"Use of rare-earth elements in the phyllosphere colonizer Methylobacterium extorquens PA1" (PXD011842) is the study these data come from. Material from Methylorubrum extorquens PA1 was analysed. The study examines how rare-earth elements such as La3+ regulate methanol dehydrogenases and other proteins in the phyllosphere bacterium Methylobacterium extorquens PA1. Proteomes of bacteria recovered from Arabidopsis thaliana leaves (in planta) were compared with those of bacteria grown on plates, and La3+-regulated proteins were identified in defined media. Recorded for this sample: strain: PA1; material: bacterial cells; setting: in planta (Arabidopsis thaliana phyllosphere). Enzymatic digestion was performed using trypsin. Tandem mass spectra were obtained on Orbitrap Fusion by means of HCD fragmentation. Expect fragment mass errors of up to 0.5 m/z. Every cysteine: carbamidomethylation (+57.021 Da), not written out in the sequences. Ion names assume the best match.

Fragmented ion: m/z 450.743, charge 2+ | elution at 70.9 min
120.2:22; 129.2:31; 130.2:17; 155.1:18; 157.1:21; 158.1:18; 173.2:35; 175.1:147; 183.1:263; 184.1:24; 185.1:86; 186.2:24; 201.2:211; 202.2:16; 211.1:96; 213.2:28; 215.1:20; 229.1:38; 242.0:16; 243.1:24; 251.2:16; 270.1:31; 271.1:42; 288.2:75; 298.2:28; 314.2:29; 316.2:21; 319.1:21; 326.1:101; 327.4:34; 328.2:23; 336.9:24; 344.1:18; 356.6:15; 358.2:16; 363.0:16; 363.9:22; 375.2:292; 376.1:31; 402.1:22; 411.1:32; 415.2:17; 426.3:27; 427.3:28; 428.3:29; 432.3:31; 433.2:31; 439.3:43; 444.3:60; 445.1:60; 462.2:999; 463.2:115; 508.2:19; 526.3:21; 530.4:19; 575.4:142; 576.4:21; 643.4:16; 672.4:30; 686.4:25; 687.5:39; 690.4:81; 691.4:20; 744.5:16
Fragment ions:
* 175.1 = y1
* 288.2 = y2
* 375.2 = y3
* 462.2 = y4
* 575.4 = y5
* 690.4 = y6
* 211.1 = b2
* 326.1 = b3
* 439.3 = b4
* 526.3 = b5
* 157.1 = y1-18
* 444.3 = y4-18
* 672.4 = y6-18
* 183.1 = a2
* 298.2 = a3
* 376.1 = y3 M+1
* 463.2 = y4 M+1
* 576.4 = y5 M+1
* 691.4 = y6 M+1
Hits:
- (-17.03)-QVDLSSLR (0.99)
Calculated mass: 899.4712 Da
Intensity explained: 65%
Bond coverage: 6 of 7
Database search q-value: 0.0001
Order taken from the database: Q1-V2